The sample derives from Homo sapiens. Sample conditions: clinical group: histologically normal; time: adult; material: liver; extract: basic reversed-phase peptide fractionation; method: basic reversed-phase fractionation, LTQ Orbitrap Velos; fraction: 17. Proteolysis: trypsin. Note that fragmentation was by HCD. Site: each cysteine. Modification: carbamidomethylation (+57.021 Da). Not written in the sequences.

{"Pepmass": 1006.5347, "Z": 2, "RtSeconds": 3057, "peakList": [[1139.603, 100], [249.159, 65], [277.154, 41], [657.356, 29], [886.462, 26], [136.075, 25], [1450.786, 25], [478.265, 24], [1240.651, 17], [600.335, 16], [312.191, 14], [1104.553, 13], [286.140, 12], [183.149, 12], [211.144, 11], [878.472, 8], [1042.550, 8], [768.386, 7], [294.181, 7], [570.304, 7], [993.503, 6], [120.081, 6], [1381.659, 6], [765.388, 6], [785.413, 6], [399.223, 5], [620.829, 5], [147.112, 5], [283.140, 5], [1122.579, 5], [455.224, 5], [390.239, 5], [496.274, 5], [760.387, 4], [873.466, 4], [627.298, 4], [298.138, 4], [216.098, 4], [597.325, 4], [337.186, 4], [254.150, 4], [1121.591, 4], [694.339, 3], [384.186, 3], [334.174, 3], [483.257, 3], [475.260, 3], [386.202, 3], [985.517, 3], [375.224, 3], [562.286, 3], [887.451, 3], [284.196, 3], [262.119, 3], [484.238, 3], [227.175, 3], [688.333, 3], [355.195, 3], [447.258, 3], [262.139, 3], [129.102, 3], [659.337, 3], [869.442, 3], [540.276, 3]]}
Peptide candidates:
- YILGN(+0.98)PLTPGVTQGPQIDK: 99%
Modified residues: deamidation on N5; Calculated monoisotopic mass: 2011.0626 Da; Mass error: -3.9 ppm; Bond coverage: 15 of 18; Precursor neutral mass: 2011.055 Da; Stretches of unproven order: Y1-I2, G10-V11, P15-Q16
What each peak is:
mz,ion
147.11,y1
262.14,y2
375.22,y3
600.34,y5
657.36,y6
785.41,y7
886.46,y8
1042.55,y10
1139.60,y11
570.30,y11^2
1240.65,y12
620.83,y12^2
1450.79,y14
277.15,b2
390.24,b3
447.26,b4
562.29,b5
659.34,b6
873.47,b8
129.10,y1-H2O
768.39,y7-NH3
869.44,y8-NH3
1121.59,y11-H2O
1122.58,y11-NH3
249.16,a2
183.15,int PL-CO
211.14,int PL
227.18,int IL
254.15,int PGV
283.14,int QGP
284.20,int ILG
286.14,int LGN(+0.98)
294.18,int PLT-H2O
312.19,int PLT
355.20,int TPGV
384.19,int TQGP
386.20,int GVTQ
399.22,int ILGN(+0.98)
483.26,int PGVTQ
540.28,int PGVTQG
136.08,Imm-Y
Probable co-eluting peptide: VFNTGLGGYPEAITDPAYK, 2+, precursor 1007.00. Ions: y4 478.27, y6 694.34, y10 1104.55, y13 1381.66